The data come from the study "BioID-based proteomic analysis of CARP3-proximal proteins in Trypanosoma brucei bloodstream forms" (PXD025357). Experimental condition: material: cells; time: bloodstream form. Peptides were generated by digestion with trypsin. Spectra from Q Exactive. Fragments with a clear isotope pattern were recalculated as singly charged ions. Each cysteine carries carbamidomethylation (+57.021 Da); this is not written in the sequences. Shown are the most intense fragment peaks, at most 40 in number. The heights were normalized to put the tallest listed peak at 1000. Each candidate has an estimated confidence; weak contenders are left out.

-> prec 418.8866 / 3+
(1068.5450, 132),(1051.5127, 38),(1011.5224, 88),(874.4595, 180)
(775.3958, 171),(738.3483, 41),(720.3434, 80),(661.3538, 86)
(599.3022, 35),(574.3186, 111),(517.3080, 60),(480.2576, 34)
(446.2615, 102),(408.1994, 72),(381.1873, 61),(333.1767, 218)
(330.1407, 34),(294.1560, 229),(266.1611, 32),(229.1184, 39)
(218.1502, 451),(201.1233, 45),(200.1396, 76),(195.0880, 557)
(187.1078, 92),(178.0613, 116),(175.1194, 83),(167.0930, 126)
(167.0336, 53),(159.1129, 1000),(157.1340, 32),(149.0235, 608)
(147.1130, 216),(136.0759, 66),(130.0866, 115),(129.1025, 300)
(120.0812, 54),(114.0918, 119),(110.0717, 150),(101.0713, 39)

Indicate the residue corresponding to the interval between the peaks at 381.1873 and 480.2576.
The difference is 99.0703, which corresponds to valine (V), residue mass 99.0684.

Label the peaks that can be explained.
{"a(2)": 159.1129, "internal-GH": 195.0880, "y(2)": 218.1502, "y(1)-H2O": 129.1025, "internal-VGH": 294.1560, "y(3)": 333.1767, "y(1)": 147.1130, "y(9)": 874.4595, "y(8)": 775.3958, "immonium H": 110.0717, "y(11)": 1068.5450, "y(3)++": 167.0930, "y(1)-NH3": 130.0866, "y(6)": 574.3186, "y(4)": 446.2615, "b(2)": 187.1078, "y(10)": 1011.5224, "y(7)": 661.3538, "b(8)-H2O": 720.3434, "y(2)-H2O": 200.1396, "internal-GHVN": 408.1994, "b(4)": 381.1873, "y(2)-NH3": 201.1233, "b(8)": 738.3483, "internal-ID": 229.1184, "y(11)-NH3": 1051.5127, "b(5)": 480.2576, "internal-NSGA": 330.1407}

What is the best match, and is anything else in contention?
SVGHVNSGAIDAK (almost certain)

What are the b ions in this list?
b2, b4, b5 and b8.

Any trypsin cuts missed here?
None present.